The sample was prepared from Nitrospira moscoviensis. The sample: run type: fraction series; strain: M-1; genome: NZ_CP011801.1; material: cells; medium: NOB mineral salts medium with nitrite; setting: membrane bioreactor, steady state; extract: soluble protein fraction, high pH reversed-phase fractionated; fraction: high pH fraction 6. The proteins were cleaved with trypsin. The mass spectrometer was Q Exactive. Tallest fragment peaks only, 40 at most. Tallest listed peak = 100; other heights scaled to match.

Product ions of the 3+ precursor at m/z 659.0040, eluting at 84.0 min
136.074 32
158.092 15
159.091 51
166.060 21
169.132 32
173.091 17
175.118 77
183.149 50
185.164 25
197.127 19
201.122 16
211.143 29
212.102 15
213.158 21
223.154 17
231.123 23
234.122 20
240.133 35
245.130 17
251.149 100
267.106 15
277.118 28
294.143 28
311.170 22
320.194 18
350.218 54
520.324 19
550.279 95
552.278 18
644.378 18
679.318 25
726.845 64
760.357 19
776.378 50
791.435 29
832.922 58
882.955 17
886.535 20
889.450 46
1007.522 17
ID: NPVLVVENFWSTEERR, 90%
Formula: C88H135N25O27; Monoisotopic mass: 1973.9959 Da; Error: -2.9 ppm; Explained intensity: 31%; Source protein: Fe2OG dioxygenase domain-containing protein (NITMOv2_3669, A0A0K2GGJ4); Protein's organism: Nitrospira moscoviensis; Precursor neutral mass: 1973.990 Da; Residues whose order the peaks leave open: N1-P2, V6-R15
Peak annotations: 158.092 (y1-NH3), 159.091 (imm(W)), 175.118 (y1), 212.102 (b2), 294.143 (b3-NH3), 311.170 (b3), 726.845 (y11^2+), 760.357 (y6-NH3), 776.378 (y12^2+), 832.922 (y13^2+)